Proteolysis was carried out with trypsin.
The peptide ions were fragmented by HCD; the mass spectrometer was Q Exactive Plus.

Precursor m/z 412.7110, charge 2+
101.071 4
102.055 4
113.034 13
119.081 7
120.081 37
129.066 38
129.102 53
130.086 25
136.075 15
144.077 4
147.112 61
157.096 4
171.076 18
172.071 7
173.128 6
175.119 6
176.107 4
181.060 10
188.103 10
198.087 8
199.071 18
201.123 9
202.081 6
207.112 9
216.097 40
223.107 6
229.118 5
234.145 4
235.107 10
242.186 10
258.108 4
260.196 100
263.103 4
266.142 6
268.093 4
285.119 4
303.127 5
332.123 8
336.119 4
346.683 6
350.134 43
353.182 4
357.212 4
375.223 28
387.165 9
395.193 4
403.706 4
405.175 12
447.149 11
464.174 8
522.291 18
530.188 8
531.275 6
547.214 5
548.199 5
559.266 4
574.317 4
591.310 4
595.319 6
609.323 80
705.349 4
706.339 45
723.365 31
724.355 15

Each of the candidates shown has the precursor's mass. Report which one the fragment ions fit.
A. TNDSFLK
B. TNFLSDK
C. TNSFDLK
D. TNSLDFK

C.

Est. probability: 99%
Annotation: [(260.196, "y(2)"), (609.323, "y(5)"), (147.112, "y(1)"), (129.102, "y(1)-H2O"), (706.339, "y(6)-NH3"), (350.134, "internal SFD"), (216.097, "b(2)"), (120.081, "immonium F"), (723.365, "y(6)"), (375.223, "y(3)"), (130.086, "y(1)-NH3"), (522.291, "y(4)"), (199.071, "b(2)-NH3"), (188.103, "a(2)"), (242.186, "y(2)-H2O"), (235.107, "internal SF"), (201.123, "internal DL-CO"), (207.112, "internal SF-CO"), (332.123, "internal SFD-H2O"), (198.087, "b(2)-H2O"), (464.174, "internal NSFD"), (202.081, "internal NS"), (547.214, "b(5)-H2O"), (303.127, "b(3)"), (548.199, "b(5)-NH3"), (229.118, "internal DL"), (263.103, "internal FD"), (285.119, "b(3)-H2O"), (591.310, "y(5)-H2O"), (705.349, "y(6)-H2O"), (403.706, "prec-H2O^2"), (353.182, "y(6)-H2O^2"), (357.212, "y(3)-H2O")]